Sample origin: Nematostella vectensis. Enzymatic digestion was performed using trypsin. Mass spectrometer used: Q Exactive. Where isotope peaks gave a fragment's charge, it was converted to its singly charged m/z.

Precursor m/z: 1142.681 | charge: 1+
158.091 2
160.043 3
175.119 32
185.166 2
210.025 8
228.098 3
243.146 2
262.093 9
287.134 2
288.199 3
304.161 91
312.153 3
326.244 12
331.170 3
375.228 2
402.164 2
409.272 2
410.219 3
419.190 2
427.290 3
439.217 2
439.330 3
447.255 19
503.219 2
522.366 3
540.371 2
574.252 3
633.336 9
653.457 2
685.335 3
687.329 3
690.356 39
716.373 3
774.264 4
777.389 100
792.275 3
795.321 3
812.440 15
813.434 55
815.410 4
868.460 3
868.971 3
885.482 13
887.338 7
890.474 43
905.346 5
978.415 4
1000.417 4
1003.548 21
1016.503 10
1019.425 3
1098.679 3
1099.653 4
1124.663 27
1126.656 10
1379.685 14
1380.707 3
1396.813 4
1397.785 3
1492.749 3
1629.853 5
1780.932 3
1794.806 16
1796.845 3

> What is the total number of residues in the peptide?
Peptide length = 10 residues.

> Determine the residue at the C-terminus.
Arginine, symbol R.

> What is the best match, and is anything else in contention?
1. IVLLLTADER - high

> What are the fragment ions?
304.161: y2, 175.119: y1, 1124.663: parent-H2O, 326.244: b3, 574.252: y5-NH3, 439.330: b4, 687.329: y6-NH3, 653.457: b6, 419.190: y3, 185.166: a2

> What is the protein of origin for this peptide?
VWFA domain-containing protein (NEMVEDRAFT_v1g225879, A8DW18), residues 153 to 162.

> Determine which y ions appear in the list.
y1, y2 and y3.

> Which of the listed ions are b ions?
b3, b4 and b6.